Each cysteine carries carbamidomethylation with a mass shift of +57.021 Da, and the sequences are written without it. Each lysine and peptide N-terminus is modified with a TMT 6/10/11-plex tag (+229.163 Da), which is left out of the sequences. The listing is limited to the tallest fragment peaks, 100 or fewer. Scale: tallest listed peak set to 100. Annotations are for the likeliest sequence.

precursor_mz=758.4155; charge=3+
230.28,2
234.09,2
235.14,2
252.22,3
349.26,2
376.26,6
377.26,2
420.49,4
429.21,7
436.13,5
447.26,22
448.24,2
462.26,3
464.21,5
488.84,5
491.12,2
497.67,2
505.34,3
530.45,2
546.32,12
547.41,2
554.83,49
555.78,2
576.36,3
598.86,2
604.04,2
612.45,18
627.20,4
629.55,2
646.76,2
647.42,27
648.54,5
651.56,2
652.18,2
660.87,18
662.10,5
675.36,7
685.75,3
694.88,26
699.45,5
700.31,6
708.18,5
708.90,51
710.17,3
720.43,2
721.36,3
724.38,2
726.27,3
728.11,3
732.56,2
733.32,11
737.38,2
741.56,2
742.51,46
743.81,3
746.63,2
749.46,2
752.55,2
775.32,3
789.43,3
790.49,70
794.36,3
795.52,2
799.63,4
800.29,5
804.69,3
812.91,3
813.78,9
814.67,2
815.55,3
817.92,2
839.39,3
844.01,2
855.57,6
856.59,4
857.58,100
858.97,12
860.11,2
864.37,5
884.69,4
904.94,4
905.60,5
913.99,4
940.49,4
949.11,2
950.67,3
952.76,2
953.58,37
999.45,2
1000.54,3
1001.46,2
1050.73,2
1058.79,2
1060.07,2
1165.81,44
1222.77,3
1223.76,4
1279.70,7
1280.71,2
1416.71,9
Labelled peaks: y1 +K at 376.26; y2 +A at 447.26; y3 +V at 546.32; y4 +T at 647.42; y6 +PI at 857.58; y9++ +GGH at 554.83; y10 +N[Deamidated] at 1223.76; y10++ at 612.45; y11++ +P at 660.87; y12++ +Y at 742.51; b2 +FQ at 505.34; b3 +A at 576.36; b4 +V at 675.36; b5 +D at 790.49; b6 +Y at 953.58; b7 +P at 1050.73; b8 +N[Deamidated] at 1165.81; b9 +G at 1222.77; b10 +G at 1279.70; b11 +H at 1416.71; b11++ at 708.90; b13++ +PI at 813.78; b15++ +TV at 913.99; y12-H2O++ at 733.32; y2 13C at 448.24; y3 13C at 547.41; y4 13C at 648.54; b10 13C at 1280.71
Suggested sequence: FQAVDYPN[Deamidated]GGHPITVAK 99%
Modifications: deamidation on N8 | Elemental formula: C99[13C]8H163N23[15N]2O29 | Bonds covered: 14 of 16 | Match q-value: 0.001 | Protein match: GPI anchored protein (PAPYR_1979, A0ABQ8UQH4) | Species: Paratrimastix pyriformis

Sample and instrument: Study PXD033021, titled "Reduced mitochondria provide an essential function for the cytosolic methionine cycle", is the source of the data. The analysed material came from Paratrimastix pyriformis. The sample: material: cells; tmt channels: differential centrifugation subcellular fractions (LOPIT). Digestion: trypsin. Tandem mass spectra were obtained on Orbitrap Fusion by means of CID fragmentation. Fragments were measured at unit resolution, so match them within 0.5 m/z.